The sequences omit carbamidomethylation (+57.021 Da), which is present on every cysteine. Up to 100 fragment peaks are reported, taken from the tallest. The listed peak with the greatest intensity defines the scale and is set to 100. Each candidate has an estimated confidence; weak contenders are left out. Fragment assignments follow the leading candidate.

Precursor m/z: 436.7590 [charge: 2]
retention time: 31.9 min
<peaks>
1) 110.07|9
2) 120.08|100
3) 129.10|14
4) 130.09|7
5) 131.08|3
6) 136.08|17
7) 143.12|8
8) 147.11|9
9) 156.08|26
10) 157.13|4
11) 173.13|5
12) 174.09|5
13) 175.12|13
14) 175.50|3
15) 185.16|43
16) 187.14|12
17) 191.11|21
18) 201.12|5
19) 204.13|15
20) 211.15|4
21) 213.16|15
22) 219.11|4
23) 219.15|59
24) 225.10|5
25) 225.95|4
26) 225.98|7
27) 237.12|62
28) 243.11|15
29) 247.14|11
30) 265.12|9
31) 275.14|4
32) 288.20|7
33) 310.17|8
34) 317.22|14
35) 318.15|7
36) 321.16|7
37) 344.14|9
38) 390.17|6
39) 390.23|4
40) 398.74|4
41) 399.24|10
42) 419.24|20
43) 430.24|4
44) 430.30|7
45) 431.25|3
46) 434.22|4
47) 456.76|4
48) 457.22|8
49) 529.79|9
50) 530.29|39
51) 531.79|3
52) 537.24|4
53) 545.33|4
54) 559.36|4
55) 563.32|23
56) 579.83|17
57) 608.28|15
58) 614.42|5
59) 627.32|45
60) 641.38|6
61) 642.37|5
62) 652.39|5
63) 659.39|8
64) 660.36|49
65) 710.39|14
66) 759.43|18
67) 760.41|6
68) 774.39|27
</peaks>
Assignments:
- 129.10: y1-H2O
- 130.09: y1-NH3
- 147.11: y1
- 185.16: a2
- 204.13: y2
- 213.16: b2
- 310.17: b3-H2O
- 317.22: y3
- 430.30: y4
- 545.33: y5
- 660.36: y6
- 759.43: y7
ID: LVDDILGK
Match confidence: secure, 99%
Competing matches: none close
Chemical formula: C39H69N9O13 | Theoretical neutral mass: 871.5015 Da | Error: +2.2 ppm | Explained intensity: 21% | Bond coverage: 7 of 7 | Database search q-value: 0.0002 | Residues whose order the peaks leave open: none

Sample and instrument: The sample is from Scophthalmus maximus. Recorded for this sample: material: liver lipid droplets; time: 48 hours post-injection; treatment: PBS injection (control). Peptides were generated by digestion with trypsin. Instrument used: Q Exactive HF. Fragmentation used: HCD.